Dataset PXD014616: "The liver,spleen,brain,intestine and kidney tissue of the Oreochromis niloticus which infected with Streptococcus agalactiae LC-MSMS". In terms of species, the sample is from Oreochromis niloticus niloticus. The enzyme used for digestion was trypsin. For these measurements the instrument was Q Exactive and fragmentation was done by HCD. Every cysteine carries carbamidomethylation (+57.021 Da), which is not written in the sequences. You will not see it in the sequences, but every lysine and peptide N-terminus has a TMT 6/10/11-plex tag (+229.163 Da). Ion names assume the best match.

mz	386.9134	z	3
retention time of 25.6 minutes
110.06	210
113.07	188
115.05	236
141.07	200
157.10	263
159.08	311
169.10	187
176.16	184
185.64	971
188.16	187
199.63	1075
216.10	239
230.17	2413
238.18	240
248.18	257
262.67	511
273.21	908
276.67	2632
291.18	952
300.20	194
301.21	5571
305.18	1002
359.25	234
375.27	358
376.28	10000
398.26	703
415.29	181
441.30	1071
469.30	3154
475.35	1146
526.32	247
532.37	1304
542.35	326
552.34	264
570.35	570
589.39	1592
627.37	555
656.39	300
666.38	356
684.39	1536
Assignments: 115.05 GG internal; 141.07 TG-H2O internal; 157.10 GV internal; 159.08 TG internal; 169.10 PA internal; 216.10 TGG internal; 230.17 tag ion; 238.18 y2 2+; 273.21 a1; 301.21 b1; 359.25 y1-NH3; 376.28 y1; 398.26 b2; 441.30 a3; 469.30 b3; 475.35 y2; 532.37 y3; 542.35 a4; 552.34 b4-H2O; 570.35 b4; 589.39 y4; 627.37 b5; 656.39 a6; 666.38 b6-H2O; 684.39 b6
ID: APATGGVK (99%)
PTMs: only the fixed ones | Elemental formula: C46[13C]8H93N11[15N]2O14 | Theoretical neutral mass: 1157.7174 Da | Precursor error: +0.8 ppm | Intensity explained: 79% | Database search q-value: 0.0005 | Observed mass: 1157.718 Da